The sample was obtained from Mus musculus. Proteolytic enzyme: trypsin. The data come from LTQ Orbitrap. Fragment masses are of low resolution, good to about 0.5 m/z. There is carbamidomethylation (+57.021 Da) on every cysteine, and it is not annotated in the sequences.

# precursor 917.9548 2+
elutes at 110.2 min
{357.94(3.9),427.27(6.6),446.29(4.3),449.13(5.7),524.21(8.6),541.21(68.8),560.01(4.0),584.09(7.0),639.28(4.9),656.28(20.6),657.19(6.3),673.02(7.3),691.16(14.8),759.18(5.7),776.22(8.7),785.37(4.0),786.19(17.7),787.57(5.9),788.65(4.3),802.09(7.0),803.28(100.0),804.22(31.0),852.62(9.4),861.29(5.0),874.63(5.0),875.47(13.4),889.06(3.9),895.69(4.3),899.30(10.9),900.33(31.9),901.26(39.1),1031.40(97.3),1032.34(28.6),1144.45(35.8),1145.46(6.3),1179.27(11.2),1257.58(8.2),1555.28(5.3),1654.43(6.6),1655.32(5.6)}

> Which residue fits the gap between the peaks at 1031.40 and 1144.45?
Gap: 113.05 | Match: leucine or isoleucine (L/I) | Residue mass: 113.08

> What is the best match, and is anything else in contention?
{"FADDELIIDFDNFVR(+6.02)": "high, 99%"}

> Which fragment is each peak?
803.28,y6
1031.40,y8
541.21,y4
901.26,y7-NH3
1144.45,y9
900.33,y7-H2O or b8-NH3
656.28,y5
786.19,b7-H2O or y6-NH3
691.16,b6
1179.27,b10
899.30,b8-H2O
776.22,a7
524.21,y4-NH3
1257.58,y10
673.02,b6-H2O
427.27,y3
1145.46,y9+i
657.19,y5+i
449.13,b4
639.28,y5-NH3
560.01,b5-H2O
785.37,y6-H2O

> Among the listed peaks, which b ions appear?
b4, b6 and b10.

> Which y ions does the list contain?
y3, y4, y5, y6, y8, y9 and y10.